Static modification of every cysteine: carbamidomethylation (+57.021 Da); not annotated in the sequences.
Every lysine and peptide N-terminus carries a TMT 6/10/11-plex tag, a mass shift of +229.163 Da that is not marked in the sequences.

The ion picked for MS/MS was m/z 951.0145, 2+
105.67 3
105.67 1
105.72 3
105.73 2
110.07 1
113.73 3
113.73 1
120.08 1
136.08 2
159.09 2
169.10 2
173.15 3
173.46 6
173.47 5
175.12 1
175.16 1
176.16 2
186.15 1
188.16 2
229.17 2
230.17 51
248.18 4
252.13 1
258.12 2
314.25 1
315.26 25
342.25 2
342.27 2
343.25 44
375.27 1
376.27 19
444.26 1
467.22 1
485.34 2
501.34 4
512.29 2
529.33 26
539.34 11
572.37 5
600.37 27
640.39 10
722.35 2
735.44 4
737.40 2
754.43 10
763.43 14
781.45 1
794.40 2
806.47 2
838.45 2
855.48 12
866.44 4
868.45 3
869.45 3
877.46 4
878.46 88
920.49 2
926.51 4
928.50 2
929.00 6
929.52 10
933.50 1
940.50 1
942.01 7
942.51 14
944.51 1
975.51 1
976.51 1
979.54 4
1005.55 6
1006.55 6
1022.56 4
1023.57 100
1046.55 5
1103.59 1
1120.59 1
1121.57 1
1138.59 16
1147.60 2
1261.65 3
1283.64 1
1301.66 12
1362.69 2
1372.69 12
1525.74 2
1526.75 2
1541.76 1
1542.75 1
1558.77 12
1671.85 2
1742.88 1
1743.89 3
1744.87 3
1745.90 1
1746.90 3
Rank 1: IWAYDPATNTYK [almost certain, 99%]
Mods: only the fixed ones
Theoretical neutral mass: 1900.0136 Da
Error: +0.4 ppm
Explained intensity: 83%
From protein: Protein transport protein SEC13 (SEC13, G0SA60)
Precursor neutral mass: 1900.014 Da
Annotation:
- y1, 376.27
- y2, 539.34
- y3, 640.39
- y4, 754.43
- y5, 855.48
- y6, 926.51
- y7, 1023.57
- y7 2+, 512.29
- y8, 1138.59
- y9, 1301.66
- y10, 1372.69
- y11, 1558.77
- b1, 343.25
- b2, 529.33
- b3, 600.37
- b4, 763.43
- b5, 878.46
- b6, 975.51
- b7, 1046.55
- b8, 1147.60
- b9, 1261.65
- b10, 1362.69
- b11, 1525.74
- y4-NH3, 737.40
- y5-NH3, 838.45
- y7-H2O, 1005.55
- y7-NH3, 1006.55
- y8-H2O, 1120.59
- y8-NH3, 1121.57
- y9-H2O, 1283.64
- y11-NH3, 1541.76
- a1, 315.26
- a2, 501.34
- a3, 572.37
- a4, 735.44
- precursor-H2O 2+, 942.01
- precursor-NH3 2+, 942.51
- internal PA, 169.10
- internal WA, 258.12
- immonium Y, 136.08
- immonium W, 159.09
- cleaved tag, 230.17
- b11 M+1, 1526.75
- y11-NH3 M+1, 1542.75

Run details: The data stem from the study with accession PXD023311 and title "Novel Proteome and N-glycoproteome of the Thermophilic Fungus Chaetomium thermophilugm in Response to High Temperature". Organism of origin: Thermochaetoides thermophila. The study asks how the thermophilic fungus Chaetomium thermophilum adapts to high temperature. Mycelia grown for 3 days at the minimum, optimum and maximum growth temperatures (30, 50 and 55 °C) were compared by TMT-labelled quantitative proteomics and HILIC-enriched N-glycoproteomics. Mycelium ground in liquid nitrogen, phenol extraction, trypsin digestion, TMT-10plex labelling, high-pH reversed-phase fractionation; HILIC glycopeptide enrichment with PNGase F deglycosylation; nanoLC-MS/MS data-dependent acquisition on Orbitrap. Recorded for this sample: strain: CGMCC 3.17990; material: mycelium; medium: CCM medium; time: 3 days growth; temperature: 30, 50 and 55 °C mixed in one TMT set; fraction: 15. Proteins were proteolysed with trypsin. The peptide ions were fragmented by HCD; the mass spectrometer was Q Exactive Plus.